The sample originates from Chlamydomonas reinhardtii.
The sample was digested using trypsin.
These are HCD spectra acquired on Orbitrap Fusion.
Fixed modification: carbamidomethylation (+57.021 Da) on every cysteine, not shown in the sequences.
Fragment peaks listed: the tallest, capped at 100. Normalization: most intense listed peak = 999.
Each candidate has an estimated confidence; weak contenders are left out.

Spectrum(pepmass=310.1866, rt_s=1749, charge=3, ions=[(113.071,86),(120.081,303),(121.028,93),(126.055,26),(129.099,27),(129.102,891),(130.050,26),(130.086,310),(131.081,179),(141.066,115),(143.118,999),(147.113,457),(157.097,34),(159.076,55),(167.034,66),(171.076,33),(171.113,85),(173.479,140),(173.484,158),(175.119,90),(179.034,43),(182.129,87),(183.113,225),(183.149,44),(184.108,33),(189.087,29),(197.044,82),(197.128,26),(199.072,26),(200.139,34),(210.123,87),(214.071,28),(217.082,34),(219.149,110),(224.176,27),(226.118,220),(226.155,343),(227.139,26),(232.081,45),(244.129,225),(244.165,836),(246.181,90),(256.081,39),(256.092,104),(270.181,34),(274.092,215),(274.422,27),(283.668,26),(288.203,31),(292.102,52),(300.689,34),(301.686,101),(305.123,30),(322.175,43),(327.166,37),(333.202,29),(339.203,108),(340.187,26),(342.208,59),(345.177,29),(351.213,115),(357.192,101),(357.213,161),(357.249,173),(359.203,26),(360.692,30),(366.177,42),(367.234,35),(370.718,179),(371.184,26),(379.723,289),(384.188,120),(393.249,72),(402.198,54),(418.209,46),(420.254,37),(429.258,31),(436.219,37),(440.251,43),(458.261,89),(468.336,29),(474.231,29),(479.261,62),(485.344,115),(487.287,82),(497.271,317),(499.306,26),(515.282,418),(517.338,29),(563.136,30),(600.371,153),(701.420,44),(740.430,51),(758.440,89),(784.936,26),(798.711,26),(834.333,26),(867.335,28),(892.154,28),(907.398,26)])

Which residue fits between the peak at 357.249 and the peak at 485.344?
The observed gap, 128.095, agrees with the residue mass of lysine (K), 128.095.

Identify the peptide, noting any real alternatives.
{"AVGTDKLPK": "near certain, 99%"}

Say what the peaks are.
129.102 (y(1)-H2O), 130.086 (y(1)-NH3), 143.118 (a(2)), 147.113 (y(1)), 171.113 (b(2)), 200.139 (a(3)), 210.123 (b(3)-H2O), 226.155 (y(2)-H2O), 227.139 (y(2)-NH3), 244.165 (y(2)), 300.689 (y(5)(2+)), 327.166 (int. TDK-H2O), 342.208 (y(6)-H2O(2+)), 345.177 (int. TDK), 351.213 (y(6)(2+)), 357.213 (int. DKL), 357.249 (y(3)), 370.718 (y(7)-H2O(2+)), 379.723 (y(7)(2+)), 402.198 (int. GTDK), 420.254 (y(8)-H2O(2+)), 429.258 (y(8)(2+)), 458.261 (int. TDKL), 485.344 (y(4)), 600.371 (y(5)), 701.420 (y(6)), 740.430 (y(7)-H2O), 758.440 (y(7))

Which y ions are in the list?
y1, y2, y3, y4, y5, y6, y7 and y8.

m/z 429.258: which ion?
That's y(8)(2+) at m/z 429.258, in other words the last 8 residues (VGTDKLPK), charge 2+.

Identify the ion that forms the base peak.
m/z 143.118 represents a(2), namely the first 2 residues (AV), charge 1+, minus CO.

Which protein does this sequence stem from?
Superoxide dismutase [Mn], mitochondrial (SODA, Q42684), residues 60 to 68.